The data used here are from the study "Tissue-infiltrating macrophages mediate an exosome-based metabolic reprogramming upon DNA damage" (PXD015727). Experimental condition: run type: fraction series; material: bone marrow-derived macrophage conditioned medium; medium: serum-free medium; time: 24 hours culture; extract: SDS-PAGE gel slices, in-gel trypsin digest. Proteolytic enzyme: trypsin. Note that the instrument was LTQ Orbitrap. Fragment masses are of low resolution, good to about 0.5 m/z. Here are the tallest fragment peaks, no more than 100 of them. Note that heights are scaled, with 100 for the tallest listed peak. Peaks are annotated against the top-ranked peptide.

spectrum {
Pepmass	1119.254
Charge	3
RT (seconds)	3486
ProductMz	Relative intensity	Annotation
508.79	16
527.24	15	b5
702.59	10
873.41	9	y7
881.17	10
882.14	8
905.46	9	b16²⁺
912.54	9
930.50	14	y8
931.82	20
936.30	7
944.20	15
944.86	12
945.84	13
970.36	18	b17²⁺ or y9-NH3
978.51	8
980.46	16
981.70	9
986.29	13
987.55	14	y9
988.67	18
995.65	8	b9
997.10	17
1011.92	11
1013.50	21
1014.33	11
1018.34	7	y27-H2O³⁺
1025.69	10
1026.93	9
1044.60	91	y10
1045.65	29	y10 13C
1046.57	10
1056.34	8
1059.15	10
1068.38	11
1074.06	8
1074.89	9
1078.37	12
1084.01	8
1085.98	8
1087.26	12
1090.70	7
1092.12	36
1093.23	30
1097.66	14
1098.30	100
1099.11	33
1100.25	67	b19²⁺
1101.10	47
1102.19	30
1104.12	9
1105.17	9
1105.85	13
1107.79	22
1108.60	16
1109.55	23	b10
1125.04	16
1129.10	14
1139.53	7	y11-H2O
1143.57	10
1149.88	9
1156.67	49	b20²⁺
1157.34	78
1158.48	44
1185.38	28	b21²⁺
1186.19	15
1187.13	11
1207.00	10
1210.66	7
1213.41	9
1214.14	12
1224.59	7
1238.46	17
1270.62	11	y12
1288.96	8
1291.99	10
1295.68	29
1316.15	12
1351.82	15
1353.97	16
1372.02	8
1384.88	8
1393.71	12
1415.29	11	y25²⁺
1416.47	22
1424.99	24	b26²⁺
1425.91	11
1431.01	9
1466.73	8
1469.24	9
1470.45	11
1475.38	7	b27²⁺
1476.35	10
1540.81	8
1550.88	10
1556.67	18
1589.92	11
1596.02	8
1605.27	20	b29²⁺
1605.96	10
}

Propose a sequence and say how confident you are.
VADKIQLINNMLDKVNEM[Oxidation]IIGGGM[Oxidation]AFTFLK
P(correct): 0.90
Runners-up: VADKIQLINNM[Oxidation]LDKVNEMIIGGGM[Oxidation]AFTFLK 0.10
The site of the modification is ambiguous.